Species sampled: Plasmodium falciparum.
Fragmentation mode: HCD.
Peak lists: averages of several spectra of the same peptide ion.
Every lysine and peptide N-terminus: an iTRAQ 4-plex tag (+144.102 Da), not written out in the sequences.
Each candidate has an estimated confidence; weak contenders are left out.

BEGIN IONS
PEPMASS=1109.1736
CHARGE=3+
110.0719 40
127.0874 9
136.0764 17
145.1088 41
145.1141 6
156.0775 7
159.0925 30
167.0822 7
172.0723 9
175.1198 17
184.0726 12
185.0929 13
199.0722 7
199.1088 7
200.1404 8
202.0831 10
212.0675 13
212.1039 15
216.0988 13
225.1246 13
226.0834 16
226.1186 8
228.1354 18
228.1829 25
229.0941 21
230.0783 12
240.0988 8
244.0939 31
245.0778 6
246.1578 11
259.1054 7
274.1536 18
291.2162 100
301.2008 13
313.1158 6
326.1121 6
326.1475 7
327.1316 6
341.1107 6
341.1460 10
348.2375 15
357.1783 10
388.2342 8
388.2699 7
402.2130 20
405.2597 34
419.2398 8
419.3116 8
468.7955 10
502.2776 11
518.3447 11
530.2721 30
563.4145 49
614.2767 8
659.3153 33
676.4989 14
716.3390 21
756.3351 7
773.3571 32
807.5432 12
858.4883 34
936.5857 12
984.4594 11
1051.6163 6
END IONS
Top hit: EQQEGGPNNESNGMWNDENDEMIKK (99%)
Modifications: only the fixed ones; Molecular formula: C128[13C]9H213N38[15N]3O51S2; Monoisotopic mass: 3324.4989 Da; Intensity explained: 61%; Backbone bonds with an ion: 13 of 24; Order not fixed by the main ion series: P7-N8, N9-N19
Ions assigned: {"y(1)": 291.22, "y(2)": 563.41, "y(3)": 676.50, "y(4)": 807.54, "y(5)": 936.59, "y(5)(2+)": 468.80, "y(6)": 1051.62, "b(1)": 274.15, "b(2)": 402.21, "b(3)": 530.27, "b(4)": 659.32, "b(5)": 716.34, "b(6)": 773.36, "b(8)": 984.46, "b(6)-NH3": 756.34, "a(1)": 246.16, "a(3)": 502.28, "internal-NG": 172.07, "internal-SN-H2O": 184.07, "internal-SN": 202.08, "internal-PN": 212.10, "internal-NE-CO": 216.10, "internal-NE-H2O": 226.08, "internal-NN": 229.09, "internal-ND": 230.08, "internal-NE": 244.09, "internal-DE": 245.08, "internal-SNG": 259.11, "internal-PNN": 326.15, "internal-EGGP": 341.15, "imm(W)": 159.09, "whole tag": 145.11}